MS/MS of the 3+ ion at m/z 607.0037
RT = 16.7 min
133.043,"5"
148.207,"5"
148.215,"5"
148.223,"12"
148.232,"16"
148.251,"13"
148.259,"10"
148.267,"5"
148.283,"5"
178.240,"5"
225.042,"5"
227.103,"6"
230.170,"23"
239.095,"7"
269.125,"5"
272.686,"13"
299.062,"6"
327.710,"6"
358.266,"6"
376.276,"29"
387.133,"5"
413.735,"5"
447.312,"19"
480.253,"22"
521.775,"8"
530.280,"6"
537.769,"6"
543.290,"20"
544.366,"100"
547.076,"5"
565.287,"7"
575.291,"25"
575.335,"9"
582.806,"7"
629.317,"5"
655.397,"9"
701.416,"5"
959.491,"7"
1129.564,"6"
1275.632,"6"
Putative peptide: [+229.1629]-KPSGSSADTSQPAK[+229.1629]
Confidence: 65%
Other possibilities: K[+229.1629]PSGSSADTSQPAK[+229.1629] - 20%
The fragments leave the site open.
Fragment assignments (best match):
- tag ion, 230.170
- y(3) 2+, 272.686
- b(1), 358.266
- y(1), 376.276
- b(7)-H2O 2+, 413.735
- y(2), 447.312
- b(8) 2+, 480.253
- b(9)-H2O 2+, 521.775
- y(3), 544.366
- b(10)-H2O 2+, 565.287
- b(11)-H2O 2+, 629.317
- y(4)-NH3, 655.397
- b(8), 959.491
- b(10)-H2O, 1129.564
- b(11), 1275.632

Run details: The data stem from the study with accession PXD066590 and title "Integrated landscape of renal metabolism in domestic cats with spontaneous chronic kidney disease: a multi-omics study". Sample organism: Felis catus. The sample: material: kidney medulla. Digestion protease: trypsin. The data come from Orbitrap Fusion Lumos.